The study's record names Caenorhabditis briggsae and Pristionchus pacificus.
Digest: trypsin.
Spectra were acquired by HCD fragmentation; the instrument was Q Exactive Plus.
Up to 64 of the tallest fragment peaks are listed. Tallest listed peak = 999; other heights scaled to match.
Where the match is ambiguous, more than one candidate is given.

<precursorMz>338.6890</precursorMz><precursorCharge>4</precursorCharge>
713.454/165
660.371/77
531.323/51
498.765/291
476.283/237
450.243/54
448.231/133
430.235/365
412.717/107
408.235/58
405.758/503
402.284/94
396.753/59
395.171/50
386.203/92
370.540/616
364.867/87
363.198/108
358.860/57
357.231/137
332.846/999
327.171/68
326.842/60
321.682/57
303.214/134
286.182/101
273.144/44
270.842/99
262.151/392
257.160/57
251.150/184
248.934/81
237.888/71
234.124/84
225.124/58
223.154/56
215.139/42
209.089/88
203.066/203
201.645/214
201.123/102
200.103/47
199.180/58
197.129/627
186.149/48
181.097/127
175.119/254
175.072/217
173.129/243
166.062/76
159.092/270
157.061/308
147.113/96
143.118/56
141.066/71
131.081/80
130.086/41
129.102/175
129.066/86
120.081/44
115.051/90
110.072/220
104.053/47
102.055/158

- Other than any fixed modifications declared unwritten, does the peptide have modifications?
  No, none to report.

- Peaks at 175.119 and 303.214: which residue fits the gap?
  Here the gap is 128.095, a match for lysine (K) with its residue mass of 128.095.

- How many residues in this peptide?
  Length: 11 residues.

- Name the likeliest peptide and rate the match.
  ELLHAQEEVKR
Est. probability: 99%
Other possibilities: nothing close

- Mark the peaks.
    175.119 y1
  303.214 y2
  402.284 y3
  201.645 y3 2+
  531.323 y4
  660.371 y5
  430.235 y7 2+
  498.765 y8 2+
  332.846 y8 3+
  370.540 y9 3+
  408.235 y10 3+
  257.160 y4-H2O 2+
  321.682 y5-H2O 2+
  386.203 y6-NH3 2+
  225.124 b2-H2O
  102.055 a1
  215.139 a2
  450.243 int LHAQ
  110.072 imm(H)